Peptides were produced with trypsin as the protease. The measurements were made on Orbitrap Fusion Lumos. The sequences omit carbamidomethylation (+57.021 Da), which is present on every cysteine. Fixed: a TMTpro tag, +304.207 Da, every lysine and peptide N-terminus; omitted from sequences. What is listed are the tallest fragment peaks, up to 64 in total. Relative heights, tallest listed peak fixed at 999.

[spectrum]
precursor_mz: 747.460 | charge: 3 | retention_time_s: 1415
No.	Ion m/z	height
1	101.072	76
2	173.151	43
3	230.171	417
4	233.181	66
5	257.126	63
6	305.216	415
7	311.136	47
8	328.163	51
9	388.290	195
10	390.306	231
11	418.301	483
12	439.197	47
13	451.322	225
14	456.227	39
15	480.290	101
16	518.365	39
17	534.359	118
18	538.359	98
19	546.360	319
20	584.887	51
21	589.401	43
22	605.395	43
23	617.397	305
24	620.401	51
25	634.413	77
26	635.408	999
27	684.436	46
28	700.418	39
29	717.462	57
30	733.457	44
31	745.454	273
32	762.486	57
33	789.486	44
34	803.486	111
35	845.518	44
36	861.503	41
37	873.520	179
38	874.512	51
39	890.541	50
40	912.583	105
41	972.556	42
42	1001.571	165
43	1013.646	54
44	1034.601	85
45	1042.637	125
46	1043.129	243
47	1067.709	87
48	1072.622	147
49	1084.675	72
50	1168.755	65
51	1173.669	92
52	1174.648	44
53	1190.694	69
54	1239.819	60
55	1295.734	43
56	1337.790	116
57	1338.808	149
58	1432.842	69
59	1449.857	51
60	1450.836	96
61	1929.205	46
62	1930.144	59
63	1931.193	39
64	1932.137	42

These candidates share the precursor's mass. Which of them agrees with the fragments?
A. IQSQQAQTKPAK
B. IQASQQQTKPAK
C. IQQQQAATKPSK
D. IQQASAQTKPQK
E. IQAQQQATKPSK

Option E. Compare the matched b and y ions: 3 for A, 4 for B, 14 for C, 5 for D and 18 for E.

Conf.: 0.99
Peak assignments:
| m/z | ion |
|---|---|
| 101.072 | imm Q |
| 257.126 | QQ internal |
| 305.216 | whole tag |
| 328.163 | QAQ internal |
| 390.306 | a1 |
| 418.301 | b1 |
| 451.322 | y1 |
| 518.365 | a2 |
| 534.359 | y4++ |
| 538.359 | y2 |
| 546.360 | b2 |
| 584.887 | y5++ |
| 589.401 | a3 |
| 605.395 | ATK internal |
| 617.397 | b3 |
| 620.401 | y6++ |
| 635.408 | y3 |
| 684.436 | y7++ |
| 717.462 | a4 |
| 733.457 | QATK internal |
| 745.454 | b4 |
| 803.486 | b9++ |
| 845.518 | a5 |
| 873.520 | b5 |
| 1001.571 | b6 |
| 1067.709 | y4 |
| 1072.622 | b7 |
| 1168.755 | y5 |
| 1173.669 | b8 |